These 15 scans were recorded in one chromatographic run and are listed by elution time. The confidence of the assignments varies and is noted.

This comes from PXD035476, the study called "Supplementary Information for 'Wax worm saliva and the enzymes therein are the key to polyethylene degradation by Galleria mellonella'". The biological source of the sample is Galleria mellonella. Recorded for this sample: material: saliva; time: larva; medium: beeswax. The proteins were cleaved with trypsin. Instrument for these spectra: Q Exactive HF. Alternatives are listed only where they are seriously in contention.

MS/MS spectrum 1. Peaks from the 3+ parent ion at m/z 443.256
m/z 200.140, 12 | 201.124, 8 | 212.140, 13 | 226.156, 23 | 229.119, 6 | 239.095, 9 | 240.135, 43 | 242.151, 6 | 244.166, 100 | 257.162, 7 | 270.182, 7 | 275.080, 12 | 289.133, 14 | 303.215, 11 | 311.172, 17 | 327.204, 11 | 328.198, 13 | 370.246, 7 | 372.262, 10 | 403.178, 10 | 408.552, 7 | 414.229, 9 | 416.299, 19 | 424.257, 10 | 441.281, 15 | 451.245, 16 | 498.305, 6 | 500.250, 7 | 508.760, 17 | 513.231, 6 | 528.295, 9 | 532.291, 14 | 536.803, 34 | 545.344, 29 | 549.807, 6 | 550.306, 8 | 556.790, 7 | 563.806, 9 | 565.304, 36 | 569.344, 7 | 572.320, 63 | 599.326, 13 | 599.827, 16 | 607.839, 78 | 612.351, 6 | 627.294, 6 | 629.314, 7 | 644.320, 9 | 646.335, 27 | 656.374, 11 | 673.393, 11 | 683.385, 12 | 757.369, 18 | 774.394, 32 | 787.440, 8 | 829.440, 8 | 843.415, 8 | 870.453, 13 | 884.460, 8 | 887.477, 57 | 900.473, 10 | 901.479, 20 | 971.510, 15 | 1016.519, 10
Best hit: LAAK(cam)LQNC(cam)KPK
Confidence: good, 90%
What each peak is: y2 244.166 | y10++ 607.839 | y9++ 572.320 | y7 887.477 | y8++ 536.803 | y6 774.394 | y5 646.335 | y2-H2O 226.156 | y6-NH3 757.369 | y10-NH3++ M+1 599.827 | b4 441.281 | internal C(cam)K 289.133 | y4 532.291 | b4-H2O++ 212.140 | y7-NH3 870.453 | y10-NH3++ 599.326 | internal AAK(cam) 328.198 | internal NC(cam) 275.080 | internal NC(cam)K 403.178 | b4-NH3 424.257 | y3 372.262 | y9-NH3++ 563.806 | internal AK(cam) 257.162 | internal AK(cam)L 370.246 | y5-NH3 629.314 | internal LQ 242.151 | internal AK(cam)LQ 498.305

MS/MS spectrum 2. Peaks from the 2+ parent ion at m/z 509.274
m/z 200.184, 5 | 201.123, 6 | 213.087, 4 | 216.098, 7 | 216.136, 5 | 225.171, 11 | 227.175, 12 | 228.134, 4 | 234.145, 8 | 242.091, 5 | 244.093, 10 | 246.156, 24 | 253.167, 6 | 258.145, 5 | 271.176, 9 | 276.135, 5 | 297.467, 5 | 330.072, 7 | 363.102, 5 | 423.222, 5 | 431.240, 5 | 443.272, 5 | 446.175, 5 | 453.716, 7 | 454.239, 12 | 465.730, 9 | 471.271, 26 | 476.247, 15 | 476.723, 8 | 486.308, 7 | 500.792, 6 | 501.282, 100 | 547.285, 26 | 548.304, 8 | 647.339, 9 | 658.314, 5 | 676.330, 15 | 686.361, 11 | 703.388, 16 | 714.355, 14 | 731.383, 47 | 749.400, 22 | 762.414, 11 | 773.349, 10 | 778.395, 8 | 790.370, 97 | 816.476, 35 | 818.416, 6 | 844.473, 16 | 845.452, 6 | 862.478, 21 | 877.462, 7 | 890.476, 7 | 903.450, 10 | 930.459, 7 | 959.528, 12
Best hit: LINEATEAR at M+1
Confidence: firm, 99%
What each peak is: y7 790.370 | y5 547.285 | y2 246.156 | y6 676.330 | y4 476.247 | b2 227.175 | y7-NH3 773.349 | y8 903.450 | y6-H2O 658.314

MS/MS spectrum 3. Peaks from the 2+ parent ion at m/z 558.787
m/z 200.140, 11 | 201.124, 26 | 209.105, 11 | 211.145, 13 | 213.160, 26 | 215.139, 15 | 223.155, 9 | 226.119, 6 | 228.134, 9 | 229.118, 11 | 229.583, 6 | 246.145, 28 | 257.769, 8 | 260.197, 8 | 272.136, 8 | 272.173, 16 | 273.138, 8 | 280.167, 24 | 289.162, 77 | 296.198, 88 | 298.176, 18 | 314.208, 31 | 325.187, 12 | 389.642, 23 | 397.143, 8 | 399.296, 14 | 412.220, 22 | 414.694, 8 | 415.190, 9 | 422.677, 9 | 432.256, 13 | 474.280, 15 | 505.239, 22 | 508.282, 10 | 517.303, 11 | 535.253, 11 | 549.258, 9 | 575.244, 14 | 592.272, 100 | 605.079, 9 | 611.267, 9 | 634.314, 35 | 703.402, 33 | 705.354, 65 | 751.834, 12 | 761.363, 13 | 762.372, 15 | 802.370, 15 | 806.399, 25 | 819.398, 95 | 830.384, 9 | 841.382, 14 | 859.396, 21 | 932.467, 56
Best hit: none found

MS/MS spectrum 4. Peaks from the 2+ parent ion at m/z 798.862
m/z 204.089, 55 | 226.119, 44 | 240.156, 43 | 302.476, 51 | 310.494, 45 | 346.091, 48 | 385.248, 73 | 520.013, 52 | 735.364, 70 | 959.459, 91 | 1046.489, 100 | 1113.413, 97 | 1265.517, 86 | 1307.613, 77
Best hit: ALLSVGGDADNDDANK plus a sodium ion in place of a proton (+21.982 Da), site not determined
Confidence: tentative, 40%
What each peak is: y11 1113.413 | b13 1265.517 | b4 385.248 | b8 735.364

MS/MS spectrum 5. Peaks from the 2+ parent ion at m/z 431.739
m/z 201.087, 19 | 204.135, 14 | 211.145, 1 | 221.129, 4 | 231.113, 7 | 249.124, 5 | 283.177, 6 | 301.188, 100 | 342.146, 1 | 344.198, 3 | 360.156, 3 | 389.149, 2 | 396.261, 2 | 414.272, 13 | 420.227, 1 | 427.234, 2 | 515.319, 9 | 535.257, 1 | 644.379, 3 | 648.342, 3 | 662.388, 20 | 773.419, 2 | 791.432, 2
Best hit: AEFTLPGK
Confidence: firm, 99%
What each peak is: y3 301.188 | y6 662.388 | b2 201.087 | y2 204.135 | y4 414.272 | y5 515.319 | internal FT-H2O 231.113 | y3-H2O 283.177 | internal FT 249.124 | internal FT-CO 221.129 | y6-H2O 644.379 | y4-H2O 396.261 | y7 791.432 | y7-H2O 773.419 | internal LP 211.145

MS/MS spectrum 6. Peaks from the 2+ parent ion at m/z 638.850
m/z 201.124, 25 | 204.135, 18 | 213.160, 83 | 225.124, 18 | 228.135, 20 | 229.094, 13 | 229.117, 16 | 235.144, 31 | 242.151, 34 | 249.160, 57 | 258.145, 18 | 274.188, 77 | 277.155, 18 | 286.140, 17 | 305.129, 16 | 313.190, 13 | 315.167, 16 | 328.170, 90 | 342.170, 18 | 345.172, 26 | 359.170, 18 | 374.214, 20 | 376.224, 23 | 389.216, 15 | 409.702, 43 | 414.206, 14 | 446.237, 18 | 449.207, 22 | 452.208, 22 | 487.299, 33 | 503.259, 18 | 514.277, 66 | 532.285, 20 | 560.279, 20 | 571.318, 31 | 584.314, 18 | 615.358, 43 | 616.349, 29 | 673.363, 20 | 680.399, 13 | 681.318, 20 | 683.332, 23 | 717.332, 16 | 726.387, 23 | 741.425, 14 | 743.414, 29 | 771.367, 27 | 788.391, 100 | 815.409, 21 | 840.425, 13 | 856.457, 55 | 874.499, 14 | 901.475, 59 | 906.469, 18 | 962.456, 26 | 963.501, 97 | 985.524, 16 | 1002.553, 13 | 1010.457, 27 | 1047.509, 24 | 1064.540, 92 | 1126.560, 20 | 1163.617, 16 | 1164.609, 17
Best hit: IVYLDLNNQK(cam)
Confidence: tentative, 55%
Runners-up: IVYLD(cam)LNNQK - speculative, 20%
What each peak is, taking the likeliest candidate: y6 788.391 | y8 1064.540 | b2 213.160 | y7 901.475 | y6-NH3 771.367 | y8-NH3 1047.509 | b3 376.224 | y5 673.363 | y4 560.279 | y1 204.135 | y3 446.237 | y9 1163.617 | y2-NH3 315.167

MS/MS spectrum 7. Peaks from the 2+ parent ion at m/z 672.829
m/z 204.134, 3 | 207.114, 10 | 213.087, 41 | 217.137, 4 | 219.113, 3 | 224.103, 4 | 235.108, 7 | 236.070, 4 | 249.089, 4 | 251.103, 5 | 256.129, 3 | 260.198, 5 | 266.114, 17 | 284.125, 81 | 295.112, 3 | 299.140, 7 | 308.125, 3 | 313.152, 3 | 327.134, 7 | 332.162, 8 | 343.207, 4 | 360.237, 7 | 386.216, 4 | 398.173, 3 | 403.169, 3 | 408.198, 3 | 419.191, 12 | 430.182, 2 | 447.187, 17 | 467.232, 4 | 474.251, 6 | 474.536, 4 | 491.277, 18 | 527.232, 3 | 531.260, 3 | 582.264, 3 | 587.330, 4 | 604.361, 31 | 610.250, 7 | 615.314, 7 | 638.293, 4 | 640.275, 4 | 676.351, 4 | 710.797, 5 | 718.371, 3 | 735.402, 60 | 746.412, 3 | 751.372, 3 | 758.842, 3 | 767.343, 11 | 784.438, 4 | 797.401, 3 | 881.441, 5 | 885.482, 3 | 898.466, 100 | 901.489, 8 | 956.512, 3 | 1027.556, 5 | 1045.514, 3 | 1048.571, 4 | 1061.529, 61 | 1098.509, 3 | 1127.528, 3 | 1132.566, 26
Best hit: DPAYYMIMK(cam)R
Confidence: fair, 75%
What each peak is: y6 898.466 | b3 284.125 | y7 1061.529 | y5 735.402 | b2 213.087 | y4 604.361 | y8 1132.566 | y3 491.277 | b3-H2O 266.114 | b4 447.187 | a4 419.191 | internal AY-CO 207.114 | internal PAY 332.162 | internal AY 235.108 | y2 360.237 | y9++ 615.314 | b5 610.250 | internal YY-CO 299.140 | internal YY 327.134 | y3-NH3 474.251 | y6-NH3 881.441 | y4-NH3 587.330 | y2-NH3 343.207 | y5-NH3 718.371 | internal AYY 398.173 | internal YM 295.112 | a3 256.129 | internal YMI 408.198

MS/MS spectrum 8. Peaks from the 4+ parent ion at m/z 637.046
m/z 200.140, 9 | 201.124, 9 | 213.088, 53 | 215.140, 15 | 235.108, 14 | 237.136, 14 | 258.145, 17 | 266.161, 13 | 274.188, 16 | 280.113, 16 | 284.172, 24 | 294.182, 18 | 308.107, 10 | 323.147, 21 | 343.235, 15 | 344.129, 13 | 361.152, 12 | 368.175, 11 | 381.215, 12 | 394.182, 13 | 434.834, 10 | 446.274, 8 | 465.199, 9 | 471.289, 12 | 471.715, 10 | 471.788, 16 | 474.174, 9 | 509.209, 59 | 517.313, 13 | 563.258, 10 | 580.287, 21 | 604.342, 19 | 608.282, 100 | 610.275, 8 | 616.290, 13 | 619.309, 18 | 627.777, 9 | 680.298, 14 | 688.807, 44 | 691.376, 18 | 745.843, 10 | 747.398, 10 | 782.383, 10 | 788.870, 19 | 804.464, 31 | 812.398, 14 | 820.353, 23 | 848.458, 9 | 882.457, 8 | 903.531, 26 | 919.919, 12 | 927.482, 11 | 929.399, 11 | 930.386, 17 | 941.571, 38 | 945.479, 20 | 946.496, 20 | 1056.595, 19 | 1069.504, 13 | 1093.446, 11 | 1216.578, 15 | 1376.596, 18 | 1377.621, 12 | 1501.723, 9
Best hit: GHQADVPDFSIC(cam)FEQHDYIHK at M+2
Confidence: firm, 99%
What each peak is: b6 608.282 | b5 509.209 | y10++ 688.807 | y2 284.172 | b8 820.353 | b3 323.147 | a6 580.287 | y12++ 788.870 | y10 1376.596 | y9 1216.578 | y6 812.398 | y10-NH3++ 680.298 | y8 1069.504 | b4 394.182 | y2-H2O 266.161 | internal SIC(cam) 361.152 | y14++ 919.919

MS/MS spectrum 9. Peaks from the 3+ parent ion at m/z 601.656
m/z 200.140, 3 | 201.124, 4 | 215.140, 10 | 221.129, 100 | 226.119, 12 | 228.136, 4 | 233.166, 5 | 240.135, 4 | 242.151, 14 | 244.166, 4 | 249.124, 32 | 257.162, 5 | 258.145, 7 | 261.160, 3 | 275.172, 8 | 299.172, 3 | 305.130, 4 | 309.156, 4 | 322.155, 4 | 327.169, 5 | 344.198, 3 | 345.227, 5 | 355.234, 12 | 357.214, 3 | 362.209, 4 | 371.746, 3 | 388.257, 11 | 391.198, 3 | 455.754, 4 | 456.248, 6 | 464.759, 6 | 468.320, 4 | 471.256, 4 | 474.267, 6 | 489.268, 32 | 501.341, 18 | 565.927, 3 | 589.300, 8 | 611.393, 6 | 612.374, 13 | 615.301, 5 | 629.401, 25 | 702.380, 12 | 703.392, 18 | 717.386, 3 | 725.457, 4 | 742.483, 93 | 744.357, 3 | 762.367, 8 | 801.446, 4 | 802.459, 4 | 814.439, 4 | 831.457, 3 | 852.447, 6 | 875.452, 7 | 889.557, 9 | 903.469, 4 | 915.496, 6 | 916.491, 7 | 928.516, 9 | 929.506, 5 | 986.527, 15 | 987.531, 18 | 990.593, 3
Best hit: DKIEEFLPQTLPGSTK
Confidence: tentative, 40%
What each peak is: y5 489.268 | y7 703.392 | b2-H2O 226.119 | y9 928.516 | b6 762.367 | b7 875.452 | y9-NH3++ 456.248 | y9++ 464.759 | b5 615.301 | y8-NH3 814.439 | y5-H2O 471.256 | y9-H2O++ 455.754 | y8 831.457 | b3 357.214 | b6-H2O 744.357

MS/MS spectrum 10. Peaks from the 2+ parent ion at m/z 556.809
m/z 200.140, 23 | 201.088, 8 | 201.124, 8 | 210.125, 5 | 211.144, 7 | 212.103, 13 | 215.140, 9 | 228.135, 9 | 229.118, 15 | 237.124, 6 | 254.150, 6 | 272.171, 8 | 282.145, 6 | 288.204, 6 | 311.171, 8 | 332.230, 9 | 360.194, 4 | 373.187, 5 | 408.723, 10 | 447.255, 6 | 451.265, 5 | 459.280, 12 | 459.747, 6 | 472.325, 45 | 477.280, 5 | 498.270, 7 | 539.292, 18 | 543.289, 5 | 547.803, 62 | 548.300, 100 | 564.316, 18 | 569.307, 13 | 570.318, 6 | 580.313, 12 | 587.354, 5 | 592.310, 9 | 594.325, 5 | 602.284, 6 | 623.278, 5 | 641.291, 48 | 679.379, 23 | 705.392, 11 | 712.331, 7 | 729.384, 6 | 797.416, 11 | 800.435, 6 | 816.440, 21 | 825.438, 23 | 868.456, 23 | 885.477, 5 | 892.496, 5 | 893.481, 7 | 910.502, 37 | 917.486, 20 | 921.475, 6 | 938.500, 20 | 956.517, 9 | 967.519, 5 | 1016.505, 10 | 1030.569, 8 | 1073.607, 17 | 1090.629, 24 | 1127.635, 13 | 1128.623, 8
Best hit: QVYLDALLR and a sodium ion in place of a proton (+21.982 Da), position not fixed by the fragments
Confidence: good, 90%
What each peak is: precursor-NH3++ 548.300 | precursor-H2O++ 547.803 | b5 641.291 | y4 472.325 | a8 910.502 | a2 200.140 | y7-NH3 868.456 | b8 938.500 | y6-NH3 705.392 | y5-NH3 592.310 | b2 228.135 | b6 712.331 | b8-NH3 921.475 | y2 288.204 | b2-H2O 210.125 | b5-H2O 623.278 | y7 885.477 | y8-NH3 967.519 | b3-H2O 373.187

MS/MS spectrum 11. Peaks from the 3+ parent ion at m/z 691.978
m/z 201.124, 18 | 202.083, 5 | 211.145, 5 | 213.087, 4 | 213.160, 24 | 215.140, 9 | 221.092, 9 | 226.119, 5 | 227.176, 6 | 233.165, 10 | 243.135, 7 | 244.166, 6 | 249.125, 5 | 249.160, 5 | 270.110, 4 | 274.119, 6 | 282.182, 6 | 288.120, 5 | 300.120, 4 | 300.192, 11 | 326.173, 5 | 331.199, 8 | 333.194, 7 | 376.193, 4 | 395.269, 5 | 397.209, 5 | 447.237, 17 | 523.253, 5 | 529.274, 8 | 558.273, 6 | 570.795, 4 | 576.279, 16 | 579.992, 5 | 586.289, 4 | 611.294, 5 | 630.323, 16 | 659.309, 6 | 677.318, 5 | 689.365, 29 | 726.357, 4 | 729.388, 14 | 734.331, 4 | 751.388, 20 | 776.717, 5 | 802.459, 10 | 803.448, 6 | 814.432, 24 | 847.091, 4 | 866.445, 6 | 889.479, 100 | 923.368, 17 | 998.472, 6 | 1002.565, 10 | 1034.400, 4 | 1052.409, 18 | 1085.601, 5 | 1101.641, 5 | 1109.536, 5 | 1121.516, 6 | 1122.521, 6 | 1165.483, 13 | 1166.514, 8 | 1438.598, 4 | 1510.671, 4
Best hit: YGETLASWIEGDC(cam)SGHYK at M+1
Confidence: good, 90%
What each peak is: y9 1052.409 | y8 923.368 | y3 447.237 | y10 1165.483 | b2 221.092 | y9-H2O 1034.400 | y12 1438.598

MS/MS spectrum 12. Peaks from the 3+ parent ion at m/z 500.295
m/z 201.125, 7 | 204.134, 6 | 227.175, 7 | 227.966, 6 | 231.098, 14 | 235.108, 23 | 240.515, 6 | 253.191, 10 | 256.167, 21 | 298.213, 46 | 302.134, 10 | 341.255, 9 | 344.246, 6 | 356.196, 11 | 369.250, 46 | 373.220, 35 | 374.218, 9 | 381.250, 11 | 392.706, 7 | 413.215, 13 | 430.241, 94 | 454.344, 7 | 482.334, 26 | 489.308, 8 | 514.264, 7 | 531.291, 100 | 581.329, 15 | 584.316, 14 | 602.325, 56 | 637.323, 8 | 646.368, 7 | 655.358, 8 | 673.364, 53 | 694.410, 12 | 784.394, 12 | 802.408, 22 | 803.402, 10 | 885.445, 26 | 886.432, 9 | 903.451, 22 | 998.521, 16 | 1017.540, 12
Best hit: LALAILTEAATGPTR at M+1
Confidence: firm, 99%
What each peak is: y5 531.291 | y4 430.241 | y6 602.325 | y7 673.364 | b4 369.250 | b3 298.213 | y3 373.220 | b5 482.334 | y9-H2O 885.445 | y9 903.451 | y8 802.408 | internal ALA 256.167 | y10-H2O 998.521 | y6-H2O 584.316 | internal TE 231.098 | y4-NH3 413.215 | y8-H2O 784.394 | y3-NH3 356.196 | internal TEA 302.134 | y9-NH3 886.432 | a4 341.255 | y7-H2O 655.358 | internal IL 227.175 | y8-H2O++ 392.706 | y5-NH3 514.264

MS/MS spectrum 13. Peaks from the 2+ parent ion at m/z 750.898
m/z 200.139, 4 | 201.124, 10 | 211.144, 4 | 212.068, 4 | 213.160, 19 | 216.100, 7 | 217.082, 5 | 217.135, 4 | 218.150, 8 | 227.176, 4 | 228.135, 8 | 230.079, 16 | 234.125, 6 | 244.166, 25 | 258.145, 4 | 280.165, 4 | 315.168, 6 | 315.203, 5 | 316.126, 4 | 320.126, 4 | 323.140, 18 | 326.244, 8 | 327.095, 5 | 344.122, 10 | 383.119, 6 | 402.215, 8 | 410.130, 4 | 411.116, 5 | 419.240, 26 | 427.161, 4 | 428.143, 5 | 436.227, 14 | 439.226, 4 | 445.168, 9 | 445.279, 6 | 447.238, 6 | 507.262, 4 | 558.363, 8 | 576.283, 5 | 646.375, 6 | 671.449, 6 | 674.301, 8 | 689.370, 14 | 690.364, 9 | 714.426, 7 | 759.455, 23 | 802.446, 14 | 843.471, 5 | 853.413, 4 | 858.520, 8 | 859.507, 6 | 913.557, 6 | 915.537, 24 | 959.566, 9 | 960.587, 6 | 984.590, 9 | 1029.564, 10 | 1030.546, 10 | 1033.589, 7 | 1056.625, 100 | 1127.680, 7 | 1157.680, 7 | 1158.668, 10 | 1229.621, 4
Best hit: NN(deam)NTPTVLNIPFR
Confidence: fair, 75%
Runners-up: N(deam)NNTPTVLNIPFR - speculative, 25%
What each peak is, taking the likeliest candidate: y9 1056.625 | y3 419.240 | y6 759.455 | b2 230.079 | b3 344.122 | b4 445.168 | y8 959.566 | y7 858.520 | y3-NH3 402.215 | y10 1157.680 | y5 646.375 | b4-NH3 428.143 | b3-NH3 327.095 | b2-H2O 212.068 | b4-H2O 427.161 | a3 316.126

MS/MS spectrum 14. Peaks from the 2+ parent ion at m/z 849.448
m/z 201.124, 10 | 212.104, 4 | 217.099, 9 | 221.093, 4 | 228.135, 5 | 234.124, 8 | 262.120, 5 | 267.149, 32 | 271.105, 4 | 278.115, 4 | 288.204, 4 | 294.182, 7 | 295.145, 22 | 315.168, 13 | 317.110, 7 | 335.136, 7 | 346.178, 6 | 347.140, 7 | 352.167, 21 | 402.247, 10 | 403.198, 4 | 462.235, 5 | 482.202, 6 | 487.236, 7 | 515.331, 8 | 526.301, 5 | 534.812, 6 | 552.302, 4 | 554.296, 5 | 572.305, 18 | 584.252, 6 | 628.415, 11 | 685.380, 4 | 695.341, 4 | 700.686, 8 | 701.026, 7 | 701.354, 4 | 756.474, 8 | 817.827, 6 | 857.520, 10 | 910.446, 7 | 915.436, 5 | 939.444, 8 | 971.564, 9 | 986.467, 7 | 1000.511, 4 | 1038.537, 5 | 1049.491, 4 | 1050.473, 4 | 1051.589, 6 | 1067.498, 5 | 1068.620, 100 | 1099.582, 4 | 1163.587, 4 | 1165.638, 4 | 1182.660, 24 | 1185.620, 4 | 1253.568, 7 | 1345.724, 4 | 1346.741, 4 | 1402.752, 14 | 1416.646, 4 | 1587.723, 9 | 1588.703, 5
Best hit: FFGYNPNTQLINLR at M+1
Confidence: firm, 99%
What each peak is: y9 1068.620 | a2 267.149 | y10 1182.660 | b2 295.145 | b3 352.167 | y12 1402.752 | y5 628.415 | y7 857.520 | y3 402.247 | y8 971.564 | y4 515.331 | y6 756.474 | internal GYN 335.136 | y9++ 534.812 | y9-NH3 1051.589 | internal FGYN 482.202 | internal IN 228.135 | y9-NH3++ 526.301 | internal PNTQL 554.296 | y2 288.204 | y10-NH3 1165.638 | internal NP 212.104 | internal GY 221.093 | y11 1345.724 | internal YN 278.115

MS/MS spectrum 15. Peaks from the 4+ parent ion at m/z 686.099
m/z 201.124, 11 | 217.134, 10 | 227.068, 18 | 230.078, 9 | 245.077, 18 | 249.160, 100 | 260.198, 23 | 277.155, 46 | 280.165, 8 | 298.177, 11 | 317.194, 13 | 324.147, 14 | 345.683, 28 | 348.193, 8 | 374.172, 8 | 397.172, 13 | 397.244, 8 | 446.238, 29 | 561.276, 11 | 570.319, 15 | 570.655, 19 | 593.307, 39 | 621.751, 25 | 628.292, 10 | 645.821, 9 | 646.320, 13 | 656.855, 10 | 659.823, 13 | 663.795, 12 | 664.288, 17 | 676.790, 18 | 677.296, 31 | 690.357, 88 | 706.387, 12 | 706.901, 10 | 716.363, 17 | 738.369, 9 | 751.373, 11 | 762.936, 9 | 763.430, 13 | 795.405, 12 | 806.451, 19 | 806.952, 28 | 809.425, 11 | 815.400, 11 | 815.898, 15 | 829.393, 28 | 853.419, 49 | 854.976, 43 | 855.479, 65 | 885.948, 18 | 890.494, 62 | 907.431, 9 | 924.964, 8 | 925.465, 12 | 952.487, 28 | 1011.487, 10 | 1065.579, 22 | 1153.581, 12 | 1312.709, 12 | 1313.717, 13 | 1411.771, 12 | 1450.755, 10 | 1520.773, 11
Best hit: EDIGINLHHWHWHLVYPFEAAR at M+1
Confidence: good, 90%
What each peak is: y6 690.357 | y7 853.419 | y5 593.307 | y4 446.238 | y8 952.487 | b13-H2O++ 829.393 | y6++ 345.683 | y9 1065.579 | b14-H2O++ 885.948 | b2 245.077 | b2-H2O 227.068 | y3 317.194 | b4-H2O 397.172 | y14++ M+1 925.465 | b9-H2O 1011.487 | y17+++ 738.369 | y14++ 924.964 | internal PFE 374.172